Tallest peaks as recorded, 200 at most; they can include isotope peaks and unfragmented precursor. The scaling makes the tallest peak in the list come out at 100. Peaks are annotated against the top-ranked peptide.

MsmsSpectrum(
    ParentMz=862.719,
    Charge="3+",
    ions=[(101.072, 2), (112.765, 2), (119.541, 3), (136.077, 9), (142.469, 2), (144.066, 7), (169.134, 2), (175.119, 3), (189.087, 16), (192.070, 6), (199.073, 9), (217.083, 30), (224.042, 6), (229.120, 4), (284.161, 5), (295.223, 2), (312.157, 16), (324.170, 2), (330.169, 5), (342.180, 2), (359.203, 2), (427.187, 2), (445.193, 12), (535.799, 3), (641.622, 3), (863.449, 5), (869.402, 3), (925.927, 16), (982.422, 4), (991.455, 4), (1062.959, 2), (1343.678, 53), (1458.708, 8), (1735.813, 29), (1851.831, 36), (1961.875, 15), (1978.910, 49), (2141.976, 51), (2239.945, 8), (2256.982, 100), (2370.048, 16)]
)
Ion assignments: 175.119 is y1 +R; 359.203 is y3 +PS; 535.799 is y9^2; 1343.678 is y12 +GSE; 1458.708 is y13 +D; 1735.813 is y15 +NY; 925.927 is y16^2 +D; 1978.910 is y17 +Q; 2141.976 is y18 +Y; 2256.982 is y19 +D; 2370.048 is y20 +I; 217.083 is b2 +DT; 330.169 is b3 +I; 445.193 is b4 +D; 342.180 is y3-NH3; 1961.875 is y17-NH3; 1062.959 is y18-NH3^2; 2239.945 is y19-NH3; 199.073 is b2-H2O; 312.157 is b3-H2O; 427.187 is b4-H2O; 189.087 is a2; 229.120 is internal-ID; 101.072 is immonium Q; 136.077 is immonium Y
Sequences that fit:
  DTIDYQDNYDGSEREPVVMPSR - 85%
  DTIDYQDNYDGAEREPVVM[Oxidation]PSR - 15%
The fragments do not clearly separate these candidates.
Theoretical neutral mass: 2585.1340 Da; Explained intensity: 83%; Backbone bonds with an ion: 11 of 21; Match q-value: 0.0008; Source protein: DNA gyrase subunit A (gyrA, P05653); Position in protein: 142-163; Observed mass: 2585.135 Da; Residues the ladder does not order: D1-T2, N8-Y9, G11-E13, R14-M19, P20-S21

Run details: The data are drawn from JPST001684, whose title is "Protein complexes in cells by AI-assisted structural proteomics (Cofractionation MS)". Sample: Bacillus subtilis subsp. subtilis str. 168. Sample conditions: strain: 168. Proteolysis was carried out with trypsin. Mass spectrometer used: Q Exactive.